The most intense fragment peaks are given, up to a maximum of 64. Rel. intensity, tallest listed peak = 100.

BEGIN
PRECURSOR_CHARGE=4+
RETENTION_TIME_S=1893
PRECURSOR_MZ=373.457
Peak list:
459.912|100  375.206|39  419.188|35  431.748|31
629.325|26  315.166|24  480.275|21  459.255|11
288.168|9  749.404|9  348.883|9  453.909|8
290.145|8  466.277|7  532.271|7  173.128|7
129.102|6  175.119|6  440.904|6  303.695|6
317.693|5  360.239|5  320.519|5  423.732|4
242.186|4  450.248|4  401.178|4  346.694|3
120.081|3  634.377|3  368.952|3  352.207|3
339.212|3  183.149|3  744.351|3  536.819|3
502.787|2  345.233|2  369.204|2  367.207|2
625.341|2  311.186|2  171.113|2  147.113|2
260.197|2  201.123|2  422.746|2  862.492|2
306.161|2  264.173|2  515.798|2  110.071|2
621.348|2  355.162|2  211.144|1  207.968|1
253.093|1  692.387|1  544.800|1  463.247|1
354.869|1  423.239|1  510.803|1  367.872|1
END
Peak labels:
175.119 y(1) +R
290.145 y(2) +D
419.188 y(3) +E
532.271 y(4) +L
629.325 y(5) +P
315.166 y(5)^2+
744.351 y(6) +D
625.341 y(10)^2+
440.904 y(11)^3+ +A
459.912 y(12)^3+ +G
171.113 b(2) +LG
862.492 b(8)
431.748 b(8)^2+
288.168 b(8)^3+
480.275 b(9)^2+ +P
320.519 b(9)^3+
536.819 b(10)^2+ +L
401.178 y(3)-H2O
306.161 y(5)-H2O^2+
422.746 b(8)-H2O^2+
423.239 b(8)-NH3^2+
368.952 precursor-H2O^4+
369.204 precursor-NH3^4+
183.149 int(PL-CO)
211.144 int(PL)
253.093 int(HD)
110.071 H immonium
Interpretation: LGALRVHDPLEDR
Estimated confidence: 99%
Share of listed intensity explained: 65%

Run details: These are HCD spectra. Source: synthetic peptides.